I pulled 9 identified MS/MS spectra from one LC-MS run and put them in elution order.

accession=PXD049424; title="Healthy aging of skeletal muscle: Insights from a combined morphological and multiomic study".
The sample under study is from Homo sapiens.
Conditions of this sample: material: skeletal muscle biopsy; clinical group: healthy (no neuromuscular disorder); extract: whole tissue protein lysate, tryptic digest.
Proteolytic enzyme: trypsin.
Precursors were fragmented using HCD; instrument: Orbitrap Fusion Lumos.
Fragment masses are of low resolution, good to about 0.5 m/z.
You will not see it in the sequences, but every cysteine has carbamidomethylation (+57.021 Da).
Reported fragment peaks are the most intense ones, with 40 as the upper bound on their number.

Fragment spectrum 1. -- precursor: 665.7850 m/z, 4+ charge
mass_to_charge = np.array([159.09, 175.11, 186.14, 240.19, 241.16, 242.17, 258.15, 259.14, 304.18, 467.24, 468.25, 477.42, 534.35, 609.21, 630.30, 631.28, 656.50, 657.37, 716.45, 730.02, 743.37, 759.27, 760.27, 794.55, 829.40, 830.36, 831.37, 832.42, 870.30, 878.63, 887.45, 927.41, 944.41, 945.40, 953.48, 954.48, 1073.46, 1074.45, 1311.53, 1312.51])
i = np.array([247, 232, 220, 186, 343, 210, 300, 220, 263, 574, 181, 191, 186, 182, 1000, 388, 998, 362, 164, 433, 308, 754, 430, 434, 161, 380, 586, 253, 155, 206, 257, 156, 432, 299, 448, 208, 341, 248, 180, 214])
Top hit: KEVHEEWEEDFEEGQEYYER
Estimated probability: 99%
Explained intensity: 70% | Protein: Titin (TTN, Q8WZ42) | Organism: Homo sapiens | Order taken from the database: K1-E2, V3-E8, E9-D10, G14-Q15
What each peak is:
ion	m/z
y4	630.30
b10^2	656.50
y5	759.27
y3	467.24
b12^2	794.55
b11^2	730.02
y7	944.41
y5+i	760.27
y4+i	631.28
b2-NH3	241.16
y8	1073.46
b2	258.15
y7+i	945.40
y2	304.18
y6 or b14^2	887.45
y8+i	1074.45
imm. W	159.09
y1	175.11
b14-H2O^2	878.63
b2-H2O	240.19
b8^2	534.35
y3+i	468.25
b10	1311.53
b19^3	829.40
y7-NH3	927.41
y6-NH3	870.30

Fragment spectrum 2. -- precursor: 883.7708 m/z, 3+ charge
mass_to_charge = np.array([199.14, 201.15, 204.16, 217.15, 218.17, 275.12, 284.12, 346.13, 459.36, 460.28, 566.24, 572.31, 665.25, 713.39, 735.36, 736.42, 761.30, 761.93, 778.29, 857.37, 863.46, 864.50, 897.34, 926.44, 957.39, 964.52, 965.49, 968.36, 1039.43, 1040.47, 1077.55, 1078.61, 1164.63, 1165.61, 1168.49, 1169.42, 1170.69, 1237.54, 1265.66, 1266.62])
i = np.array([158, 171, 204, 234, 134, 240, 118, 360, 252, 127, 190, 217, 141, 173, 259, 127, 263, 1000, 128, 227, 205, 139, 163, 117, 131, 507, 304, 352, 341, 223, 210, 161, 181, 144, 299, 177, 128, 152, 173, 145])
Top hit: LDEAHTTEAAESETSLTQYLLAAGK
Estimated probability: 99%
Explained intensity: 65% | Protein: Isoform 6 of Titin (TTN, Q8WZ42-6) | Organism: Homo sapiens | Order taken from the database: L1-H5, T6-E8, A10-E11, S12-E13, G24-K25
What each peak is:
ion	m/z
y9	964.52
y4	346.13
b9	968.36
b10 or b19^2	1039.43
y9+i	965.49
b11	1168.49
y7	735.36
y5	459.36
y3	275.12
y6	572.31
y10	1077.55
y8	863.46
y2	204.16
b5	566.24
y11	1164.63
b11+i	1169.42
y12	1265.66
a2	201.15
b8	897.34
y10+i	1078.61
b12-H2O	1237.54
y12+i	1266.62
y11+i	1165.61
y8+i	864.50
y7+i	736.42
b5^2	284.12

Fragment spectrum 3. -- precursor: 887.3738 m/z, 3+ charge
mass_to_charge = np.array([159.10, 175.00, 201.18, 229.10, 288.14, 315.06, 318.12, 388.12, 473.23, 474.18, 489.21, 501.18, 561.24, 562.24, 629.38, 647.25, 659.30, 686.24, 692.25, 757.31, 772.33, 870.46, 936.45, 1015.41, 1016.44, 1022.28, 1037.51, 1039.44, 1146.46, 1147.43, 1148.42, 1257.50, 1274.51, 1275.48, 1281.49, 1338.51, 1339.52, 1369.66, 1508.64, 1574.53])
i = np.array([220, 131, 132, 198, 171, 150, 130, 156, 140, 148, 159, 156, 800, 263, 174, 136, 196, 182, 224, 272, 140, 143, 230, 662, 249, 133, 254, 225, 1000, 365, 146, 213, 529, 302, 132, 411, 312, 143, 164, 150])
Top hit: [Acetyl]-MNNSGYSDAGLGLGDETDEMPSTEK
Estimated probability: 90%
Explained intensity: 35% | Protein: Filamin-C (FLNC, Q14315) | Organism: Homo sapiens | Order taken from the database: M1-N2, N3-S4, G5-G10, G12-L13, D15-E16, D18-M20, P21-E24
What each peak is:
ion	m/z
y5	561.24
y12	1338.51
y12+i	1339.52
y5+i	562.24
y9	1037.51
y8	936.45
b10	1039.44
b6-NH3 or y6	692.25
b24^2	1257.50
b2	288.14
y14	1508.64
b4	489.21
y11	1281.49

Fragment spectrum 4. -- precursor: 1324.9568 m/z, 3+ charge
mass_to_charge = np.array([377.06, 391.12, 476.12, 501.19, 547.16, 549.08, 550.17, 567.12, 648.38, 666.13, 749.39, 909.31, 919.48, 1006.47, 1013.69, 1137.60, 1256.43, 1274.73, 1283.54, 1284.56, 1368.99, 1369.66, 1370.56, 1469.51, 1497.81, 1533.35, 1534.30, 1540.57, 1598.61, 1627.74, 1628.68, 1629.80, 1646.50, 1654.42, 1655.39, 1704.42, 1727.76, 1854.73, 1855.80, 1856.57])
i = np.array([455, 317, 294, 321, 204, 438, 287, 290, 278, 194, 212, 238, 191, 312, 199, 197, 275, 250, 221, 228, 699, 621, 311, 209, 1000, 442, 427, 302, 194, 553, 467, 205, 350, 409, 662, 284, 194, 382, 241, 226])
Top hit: FTCSAVNEAGTVSTSCYLAVQVSEEFEKETTAVTEK
Estimated probability: 90%
Explained intensity: 46% | Protein: Titin (TTN, Q8WZ42) | Organism: Homo sapiens | Order taken from the database: F1-A5, N7-E8, A9-V12, S13-T14, S15-V20, Q21-V22, E24-E27, K28-E29, T34-K36
What each peak is:
ion	m/z
y24^2	1368.99
y14	1627.74
y14+i	1628.68
y3	377.06
b5-H2O	549.08
y30^2	1654.42
y16	1854.73
y9	1006.47
y13	1540.57
y4	476.12
b5	567.12
y6	648.38
y22^2	1274.73
y16+i	1855.80
b8	909.31
y7	749.39
y5	547.16
b6	666.13

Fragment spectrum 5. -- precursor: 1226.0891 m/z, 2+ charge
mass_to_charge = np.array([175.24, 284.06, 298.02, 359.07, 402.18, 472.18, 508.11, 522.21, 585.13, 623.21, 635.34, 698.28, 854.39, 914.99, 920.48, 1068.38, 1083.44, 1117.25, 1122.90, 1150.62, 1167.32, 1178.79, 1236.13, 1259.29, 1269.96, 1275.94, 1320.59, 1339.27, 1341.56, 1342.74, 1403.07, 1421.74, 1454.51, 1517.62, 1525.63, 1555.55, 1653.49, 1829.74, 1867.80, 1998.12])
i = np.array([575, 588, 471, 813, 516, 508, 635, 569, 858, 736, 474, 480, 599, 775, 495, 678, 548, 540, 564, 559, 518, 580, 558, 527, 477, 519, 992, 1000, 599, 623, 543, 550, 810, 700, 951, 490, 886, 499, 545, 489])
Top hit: DGDAIINVQAIDEGWMYGTVQR
Estimated probability: 90%
Explained intensity: 31% | Protein: Nebulin (NEB, P20929) | Organism: Homo sapiens | Order taken from the database: D1-A4, N7-V8, D12-W15, M16-T19, V20-Q21
What each peak is:
ion	m/z
y13	1525.63
y14	1653.49
b6	585.13
b4	359.07
y12	1454.51
y11+i	1342.74
y11	1341.56
y7	854.39
y1	175.24
y3	402.18
b5	472.18

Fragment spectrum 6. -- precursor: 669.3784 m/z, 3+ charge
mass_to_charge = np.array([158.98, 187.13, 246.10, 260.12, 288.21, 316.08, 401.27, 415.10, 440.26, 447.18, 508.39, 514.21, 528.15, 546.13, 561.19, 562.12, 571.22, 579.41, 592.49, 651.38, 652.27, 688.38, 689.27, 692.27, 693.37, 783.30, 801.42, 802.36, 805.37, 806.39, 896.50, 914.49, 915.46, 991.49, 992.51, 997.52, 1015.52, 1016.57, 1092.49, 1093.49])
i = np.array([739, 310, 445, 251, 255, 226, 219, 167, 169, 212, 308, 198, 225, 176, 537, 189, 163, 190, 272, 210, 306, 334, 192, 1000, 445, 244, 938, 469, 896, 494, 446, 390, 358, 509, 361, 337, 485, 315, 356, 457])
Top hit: KPNPPPGLLTWLMSIDVK
Estimated probability: 99%
Explained intensity: 69% | Protein: Ryanodine receptor 1 (RYR1, P21817) | Organism: Homo sapiens | Order taken from the database: K1-P6, G7-L8, S14-D16, V17-K18
What each peak is:
ion	m/z
y6	692.27
b8	801.42
y7	805.37
imm. W	158.98
y5	561.19
y8	991.49
y7+i	806.39
b10	1015.52
b8+i	802.36
y6+i	693.37
y2	246.10
b9	914.49
y8+i	992.51
y9	1092.49
y12^2 or b7	688.38
b10+i	1016.57
b10^2	508.39
b11-H2O^2	592.49
b8-H2O	783.30
b6^2	316.08
b8^2	401.27
y5+i	562.12

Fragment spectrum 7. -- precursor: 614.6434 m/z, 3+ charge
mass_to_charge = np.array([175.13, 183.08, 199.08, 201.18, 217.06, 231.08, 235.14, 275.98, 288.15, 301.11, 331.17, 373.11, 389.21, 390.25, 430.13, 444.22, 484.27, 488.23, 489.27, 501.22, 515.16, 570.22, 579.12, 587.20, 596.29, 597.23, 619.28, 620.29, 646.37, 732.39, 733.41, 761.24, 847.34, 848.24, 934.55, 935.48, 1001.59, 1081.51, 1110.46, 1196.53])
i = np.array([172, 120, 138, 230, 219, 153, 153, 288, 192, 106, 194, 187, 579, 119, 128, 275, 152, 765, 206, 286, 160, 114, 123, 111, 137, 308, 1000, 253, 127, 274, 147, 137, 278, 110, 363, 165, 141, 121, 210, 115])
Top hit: SGMISGLDFSDIMVTIR
Estimated probability: 99%
Explained intensity: 64% | Protein: Electrogenic aspartate/glutamate antiporter SLC25A12, mitochondrial (SLC25A12, O75746) | Organism: Homo sapiens | Order taken from the database: S1-M3, I4-L7
What each peak is:
ion	m/z
y5	619.28
y4	488.23
y3	389.21
y8	934.55
b3	275.98
y7	847.34
y6	732.39
y5+i	620.29
b11	1110.46
y4+i	489.27
y2	288.15
y1	175.13
y8+i	935.48
b6-H2O	515.16
y6+i	733.41
b8	761.24
b7 or y11-H2O^2	646.37
y9	1081.51
y3+i	390.25
y10	1196.53
y7+i	848.24

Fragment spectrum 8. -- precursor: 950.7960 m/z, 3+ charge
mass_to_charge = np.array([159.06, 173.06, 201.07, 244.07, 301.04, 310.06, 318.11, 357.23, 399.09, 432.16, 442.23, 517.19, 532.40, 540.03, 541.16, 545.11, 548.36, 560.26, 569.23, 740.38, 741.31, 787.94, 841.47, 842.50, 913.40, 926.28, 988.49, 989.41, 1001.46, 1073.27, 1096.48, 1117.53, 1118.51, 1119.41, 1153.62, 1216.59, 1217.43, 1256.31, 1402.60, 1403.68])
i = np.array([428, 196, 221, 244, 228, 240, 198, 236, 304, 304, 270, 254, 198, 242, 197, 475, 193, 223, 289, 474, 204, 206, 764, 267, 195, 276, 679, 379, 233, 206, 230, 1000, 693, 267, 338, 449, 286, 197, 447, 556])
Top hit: GMWGLVNNAGISTFGEVEFTSLETYK
Estimated probability: 90%
Explained intensity: 60% | Protein: D-beta-hydroxybutyrate dehydrogenase, mitochondrial (BDH1, Q02338) | Organism: Homo sapiens | Order taken from the database: G1-G4, V6-G10, I11-F14, G15-E16, S21-T24, Y25-K26
What each peak is:
ion	m/z
y9	1117.53
y7	841.47
y9+i	1118.51
y8	988.49
b5	545.11
y6	740.38
y10	1216.59
y12	1402.60
imm. W	159.06
y8+i	989.41
y21^2	1153.62
b4	432.16
y10+i	1217.43
y16^2	926.28
y7+i	842.50
a5	517.19
y2	310.06
b11-NH3	1096.48

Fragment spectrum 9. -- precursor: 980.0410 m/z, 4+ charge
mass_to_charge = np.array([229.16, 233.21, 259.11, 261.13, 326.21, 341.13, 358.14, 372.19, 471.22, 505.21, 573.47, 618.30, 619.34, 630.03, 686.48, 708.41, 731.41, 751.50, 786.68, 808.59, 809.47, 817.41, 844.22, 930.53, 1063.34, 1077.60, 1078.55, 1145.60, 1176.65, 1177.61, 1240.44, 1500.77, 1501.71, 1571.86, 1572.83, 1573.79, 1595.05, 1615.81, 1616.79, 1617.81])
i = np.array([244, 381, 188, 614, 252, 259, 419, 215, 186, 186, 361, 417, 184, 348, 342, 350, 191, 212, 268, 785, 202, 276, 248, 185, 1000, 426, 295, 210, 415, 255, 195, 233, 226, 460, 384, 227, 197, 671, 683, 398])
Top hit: LFVEEIPVEIIRPPQDILEAPGADVVFLAELNKDK
Estimated probability: 90%
Explained intensity: 59% | Protein: Titin (TTN, Q8WZ42) | Organism: Homo sapiens | Order taken from the database: L1-F2, V3-E5, P7-R12, P13-E19, P21-V25, A29-K35
What each peak is:
ion	m/z
y29^3	1063.34
y15^2	808.59
y15+i	1616.79
y15	1615.81
b2	261.13
y9	1077.60
b5	618.30
y10	1176.65
a2	233.21
y9+i	1078.55
y7	817.41
y10+i	1177.61
y16^2	844.22
y14-H2O	1500.77
y14-H2O+i	1501.71
y3-H2O	372.19
y23^2	1240.44
b6	731.41
b4-H2O	471.22
y8	930.53
b5+i	619.34